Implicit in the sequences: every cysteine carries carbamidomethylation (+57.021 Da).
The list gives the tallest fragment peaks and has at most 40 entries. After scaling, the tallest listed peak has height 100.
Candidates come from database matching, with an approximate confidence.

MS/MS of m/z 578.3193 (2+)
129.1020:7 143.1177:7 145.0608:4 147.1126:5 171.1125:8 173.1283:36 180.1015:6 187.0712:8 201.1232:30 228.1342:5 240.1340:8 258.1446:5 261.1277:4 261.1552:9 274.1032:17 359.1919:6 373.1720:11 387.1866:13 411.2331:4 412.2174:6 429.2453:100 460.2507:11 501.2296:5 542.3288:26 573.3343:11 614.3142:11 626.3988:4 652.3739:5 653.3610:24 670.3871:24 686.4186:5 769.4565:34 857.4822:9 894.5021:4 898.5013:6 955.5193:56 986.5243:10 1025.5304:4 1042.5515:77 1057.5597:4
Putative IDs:
#1 ISGEVQLPANK (near certain)
PTMs: none
Molecular formula: C50H86N14O17
Precursor mass error: -4.7 ppm
Intensity explained: 85%
Cleavages seen: 9 of 10
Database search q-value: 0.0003
Observed mass: 1154.624 Da
Order not fixed by the main ion series: P8-A9
Fragment matches:
129.1020 7 y1-18
143.1177 7 none
145.0608 4 SG internal
147.1126 5 y1
171.1125 8 none
173.1283 36 a2
180.1015 6 none
187.0712 8 GE internal
201.1232 30 b2
228.1342 5 VQ internal
240.1340 8 b3-18
258.1446 5 b3
261.1277 4 none
261.1552 9 y2
274.1032 17 SGE internal
359.1919 6 a4
373.1720 11 SGEV internal
387.1866 13 b4
411.2331 4 y4-18
412.2174 6 y4-17
429.2453 100 y4
460.2507 11 none
501.2296 5 none
542.3288 26 y5
573.3343 11 none
614.3142 11 b6
626.3988 4 none
652.3739 5 none
653.3610 24 y6-17
670.3871 24 y6
686.4186 5 none
769.4565 34 y7
857.4822 9 none
894.5021 4 none
898.5013 6 y8
955.5193 56 y9
986.5243 10 none
1025.5304 4 y10-17
1042.5515 77 y10
1057.5597 4 none

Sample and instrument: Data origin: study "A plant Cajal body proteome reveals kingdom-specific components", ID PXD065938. Sample from Nicotiana benthamiana. Sample conditions: material: leaf nuclear fractions and isolated Cajal bodies; extract: fluorescence-activated sorted nuclei and particles, crosslink reversed; method: label-free, Orbitrap Exploris 480, top20 HCD; pooled peak list. The proteins were cleaved with trypsin. Fragment peaks have been charge-reduced to 1+ wherever their charge could be determined.